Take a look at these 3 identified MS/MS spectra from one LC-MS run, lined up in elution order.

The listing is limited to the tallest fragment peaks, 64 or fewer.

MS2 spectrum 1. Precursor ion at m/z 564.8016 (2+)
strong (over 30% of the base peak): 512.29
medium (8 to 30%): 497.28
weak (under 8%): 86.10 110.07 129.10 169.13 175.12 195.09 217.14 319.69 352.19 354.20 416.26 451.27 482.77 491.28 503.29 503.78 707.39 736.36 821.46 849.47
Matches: {"[+43.0058]-AFIHNSQLR": "90%"}
Mass error: +4.5 ppm
Protein: Zinc finger protein 284 (ZNF284, Q2VY69)
Residues: 267-275
Residues whose order the peaks leave open: A1-N5, Q7-L8
Ions assigned:
175.12,y1
503.29,y4
86.10,immonium L/I
110.07,immonium H
849.47,y7-H2O
416.26,y3

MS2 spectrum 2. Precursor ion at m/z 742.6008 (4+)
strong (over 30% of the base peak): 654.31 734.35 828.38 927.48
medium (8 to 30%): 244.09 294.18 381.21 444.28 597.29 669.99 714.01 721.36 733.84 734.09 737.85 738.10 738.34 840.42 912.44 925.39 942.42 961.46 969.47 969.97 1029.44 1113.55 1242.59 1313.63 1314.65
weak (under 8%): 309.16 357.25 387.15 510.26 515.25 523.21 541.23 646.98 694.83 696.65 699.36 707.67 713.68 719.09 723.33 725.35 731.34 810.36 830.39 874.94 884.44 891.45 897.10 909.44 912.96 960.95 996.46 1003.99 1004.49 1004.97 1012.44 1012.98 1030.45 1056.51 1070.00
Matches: {"DQNENRWQNRKPLSGNSNSSGSESFK as its M+1 isotope": "90%"}
Protein: Protein SCAF11 (SCAF11, Q99590)
Residues: 1091-1116
Residues whose order the peaks leave open: D1-Q2, N3-N9, R10-L13, S14-G15, F25-K26
Ions assigned:
828.38,y8
654.31,y6
738.34,prec-NH3(4+) iso1
942.42,y9
738.10,prec-NH3(4+)
969.97,b16(2+) iso1
1029.44,y10
244.09,b2
969.47,b16(2+)
961.46,b16-NH3(2+) iso1
381.21,y3
597.29,y5
912.44,b15(2+)
840.42,b13(2+)
294.18,y2
737.85,prec-H2O(4+)
714.01,b18(3+) iso1
925.39,b7-H2O
1012.98,b17(2+)
1004.49,b17-NH3(2+)
874.94,b14-H2O(2+)
713.68,b18(3+)
810.36,y8-H2O
1070.00,b18(2+)
1003.99,b17-H2O(2+)
510.26,y4
891.45,y17(2+)
960.95,b16-NH3(2+)
723.33,y7-H2O

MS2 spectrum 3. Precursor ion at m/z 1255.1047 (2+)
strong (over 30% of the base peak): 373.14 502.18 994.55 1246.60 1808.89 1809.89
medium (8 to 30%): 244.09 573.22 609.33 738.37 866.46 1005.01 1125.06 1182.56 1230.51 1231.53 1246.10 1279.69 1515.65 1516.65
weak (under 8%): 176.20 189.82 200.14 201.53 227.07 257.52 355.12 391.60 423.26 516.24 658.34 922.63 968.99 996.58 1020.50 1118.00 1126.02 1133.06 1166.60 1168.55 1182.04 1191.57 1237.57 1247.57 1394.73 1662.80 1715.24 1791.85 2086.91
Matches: {"[+42.0106]-SDQEAKPSTEDLGDKKEGEYIK": "99%"}
Mass error: +3.2 ppm
Protein: Small ubiquitin-related modifier 1 (SUMO1, P63165)
Residues: 2-23
Residues whose order the peaks leave open: S1-D2, P7-E10, G13-D14, G18-E19, Y20-I21
Ions assigned:
1809.89,y16 iso1
1808.89,y16
502.18,b4
1246.60,prec-NH3(2+)
994.55,y8
373.14,b3
573.22,b5
1279.69,y11
1516.65,b14 iso1
244.09,DQ internal
1230.51,b11
1515.65,b14
1246.10,prec-H2O(2+)
866.46,y7
738.37,y6
609.33,y5
1166.60,y10
1133.06,y20(2+)
2086.91,b19
1394.73,y12
1791.85,y16-NH3
423.26,y3
1182.04,b21(2+)
968.99,y17(2+)
355.12,b3-H2O
227.07,b2-H2O
200.14,AK internal

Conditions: The sample was taken from Homo sapiens. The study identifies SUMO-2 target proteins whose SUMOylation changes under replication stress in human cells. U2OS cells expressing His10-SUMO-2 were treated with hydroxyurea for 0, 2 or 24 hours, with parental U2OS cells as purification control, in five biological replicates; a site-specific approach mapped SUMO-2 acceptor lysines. Experimental condition: strain: U2OS; treatment: hydroxyurea; time: 2 h; extract: His10-SUMO-2 conjugate purification (denaturing). Proteins were digested with trypsin. Fragmented by HCD.